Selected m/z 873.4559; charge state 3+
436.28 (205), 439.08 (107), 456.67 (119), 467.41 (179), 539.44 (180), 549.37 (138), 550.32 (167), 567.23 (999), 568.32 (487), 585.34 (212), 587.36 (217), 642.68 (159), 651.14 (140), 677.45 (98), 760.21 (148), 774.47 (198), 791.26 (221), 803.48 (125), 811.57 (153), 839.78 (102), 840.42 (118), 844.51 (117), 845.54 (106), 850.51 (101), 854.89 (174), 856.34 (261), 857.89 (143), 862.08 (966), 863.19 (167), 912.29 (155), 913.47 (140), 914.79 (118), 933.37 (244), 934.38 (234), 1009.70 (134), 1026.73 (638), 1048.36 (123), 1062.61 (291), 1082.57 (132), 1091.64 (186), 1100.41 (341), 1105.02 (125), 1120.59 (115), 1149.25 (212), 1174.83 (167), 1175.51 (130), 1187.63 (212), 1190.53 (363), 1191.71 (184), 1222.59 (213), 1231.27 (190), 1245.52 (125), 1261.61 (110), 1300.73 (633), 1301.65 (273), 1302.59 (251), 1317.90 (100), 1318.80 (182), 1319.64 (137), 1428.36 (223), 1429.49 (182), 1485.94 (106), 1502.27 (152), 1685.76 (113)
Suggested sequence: RNPAQPFTTSSLQQEAANKLNFR, probability 99%
Modifications: none
Precursor error: +3.7 ppm
Backbone bonds with an ion: 17 of 22
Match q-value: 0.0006
Source protein: DNA topoisomerase 1 (topA, A0A2T5IKX9)
Location: 249-271
Residues the ladder does not order: R1-N2, P3-A4, P6-T8, F22-R23
Marked peaks: 567.23 b5 | 862.08 y7 | 1026.73 y18^2 | 1300.73 b12 | 568.32 b5 iso1 | 1190.53 y10 | 1100.41 b10 | 1062.61 y9 | 1301.65 b12 iso1 | 933.37 y8 | 791.26 y6 | 1222.59 b22^2 or y22-H2O^2 | 1149.25 b21^2 | 585.34 b11-H2O^2 | 1187.63 b11 | 436.28 y3 | 1191.71 y10 iso1 | 467.41 y8^2 | 1174.83 y21^2 | 863.19 y7 iso1 | 912.29 b8 | 760.21 y13^2 | 549.37 y4 | 803.48 y14^2 | 456.67 b8^2 | 914.79 b17^2 | 1685.76 b15 | 439.08 b4 | 677.45 y5

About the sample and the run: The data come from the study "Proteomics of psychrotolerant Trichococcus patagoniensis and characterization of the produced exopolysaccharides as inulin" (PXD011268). The specimen is from Trichococcus patagoniensis. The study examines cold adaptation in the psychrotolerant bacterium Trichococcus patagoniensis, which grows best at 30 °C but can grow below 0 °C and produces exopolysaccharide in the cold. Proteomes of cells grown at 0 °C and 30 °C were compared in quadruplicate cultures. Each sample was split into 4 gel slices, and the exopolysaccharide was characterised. Recorded for this sample: strain: DSM 18806T; material: cells; treatment: growth at 30 °C; extract: French press lysate, in-gel tryptic digest; fraction: gel slice a. Protease used: trypsin. Peptides were fragmented with CID and the spectra were recorded on LTQ Orbitrap. Low-resolution MS/MS; allow 0.5 m/z on fragment masses.